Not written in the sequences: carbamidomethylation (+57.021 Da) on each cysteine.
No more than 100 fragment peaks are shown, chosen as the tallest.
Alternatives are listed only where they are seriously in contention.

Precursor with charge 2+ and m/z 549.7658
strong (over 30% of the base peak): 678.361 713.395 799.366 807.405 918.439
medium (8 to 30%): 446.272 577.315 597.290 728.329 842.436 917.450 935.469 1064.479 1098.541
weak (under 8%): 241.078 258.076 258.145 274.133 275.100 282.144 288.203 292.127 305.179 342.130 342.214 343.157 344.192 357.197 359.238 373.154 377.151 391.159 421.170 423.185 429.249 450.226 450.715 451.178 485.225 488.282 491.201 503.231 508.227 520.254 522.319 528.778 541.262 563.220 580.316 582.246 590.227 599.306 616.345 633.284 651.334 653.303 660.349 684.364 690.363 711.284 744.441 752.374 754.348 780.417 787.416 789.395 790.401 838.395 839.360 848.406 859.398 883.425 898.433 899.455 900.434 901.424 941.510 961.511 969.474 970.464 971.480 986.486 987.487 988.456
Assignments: 807.405 [y7] | 678.361 [y6] | 918.439 [y8-NH3] | 935.469 [y8] | 577.315 [y5] | 446.272 [y4] | 917.450 [y8-H2O] | 275.100 [b2-NH3] | 292.127 [b2] | 541.262 [p-NH3^2] | 789.395 [y7-H2O] | 359.238 [y3] | 421.170 [b3] | 288.203 [y2] | 429.249 [y4-NH3] | 342.214 [y3-NH3] | 660.349 [y6-H2O]
Peptide call: YQETMSAIR
Est. probability: 0.99
Modified residues: none; Monoisotopic mass: 1097.5175 Da; Precursor mass error: -0.5 ppm; Matched intensity: 47%; Bond coverage: 7 of 8; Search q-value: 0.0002; Protein: Dystrophin (DMD, P11532); Order taken from the database: I8-R9

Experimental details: Taxonomy: Homo sapiens. Protease for the digest: trypsin. Mass spectrometer used: timsTOF Pro. The peak lists were processed by MaxQuant, which moves fragments of known charge to their 1+ m/z.